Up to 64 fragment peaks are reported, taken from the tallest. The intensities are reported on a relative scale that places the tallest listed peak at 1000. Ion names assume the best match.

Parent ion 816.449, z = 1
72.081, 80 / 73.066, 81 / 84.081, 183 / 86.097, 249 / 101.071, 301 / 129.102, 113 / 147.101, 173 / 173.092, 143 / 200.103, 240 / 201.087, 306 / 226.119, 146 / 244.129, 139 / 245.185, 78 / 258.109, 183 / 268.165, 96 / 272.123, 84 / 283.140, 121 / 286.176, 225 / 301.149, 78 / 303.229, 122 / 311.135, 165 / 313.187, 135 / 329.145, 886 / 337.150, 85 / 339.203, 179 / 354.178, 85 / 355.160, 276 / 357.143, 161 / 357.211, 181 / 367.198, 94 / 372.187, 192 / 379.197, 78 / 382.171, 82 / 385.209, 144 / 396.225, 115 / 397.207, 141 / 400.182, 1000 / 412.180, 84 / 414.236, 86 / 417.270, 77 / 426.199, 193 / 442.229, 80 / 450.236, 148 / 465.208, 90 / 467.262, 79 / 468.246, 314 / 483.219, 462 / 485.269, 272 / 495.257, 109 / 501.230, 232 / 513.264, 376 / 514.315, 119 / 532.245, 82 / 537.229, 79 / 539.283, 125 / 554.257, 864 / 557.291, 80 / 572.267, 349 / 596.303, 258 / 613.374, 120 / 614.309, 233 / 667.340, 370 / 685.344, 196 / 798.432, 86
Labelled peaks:
y2	245.19
y4	417.27
b2	201.09
b3	329.15
b4	400.18
b5	501.23
b6	572.27
b7	685.34
b4-H2O	382.17
b5-H2O	483.22
b6-H2O	554.26
b7-H2O	667.34
a2	173.09
a3	301.15
a4	372.19
precursor-H2O	798.43
int. QA	200.10
int. ATA-H2O	226.12
int. ATA	244.13
int. EQ	258.11
int. TAL-H2O	268.17
int. TAL	286.18
int. ATAL	357.21
immonium L/I	86.10
immonium Q	101.07
What it could be:
* AEQATALL (0.80)
* AEQALTAL (0.05)
The evidence is split between these peptides.

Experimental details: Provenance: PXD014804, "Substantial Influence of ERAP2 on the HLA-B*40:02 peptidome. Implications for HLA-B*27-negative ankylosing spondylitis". The sample derives from Homo sapiens. Recorded for this sample: strain: HMy2.C1R transfected with HLA-B*40:02; material: B lymphoblastoid cells; extract: HLA class I-bound peptides (W6/32 immunoaffinity, acid elution). Data were acquired on peptides that had not been treated with a protease. Fragment spectra were generated by HCD and measured on Q Exactive.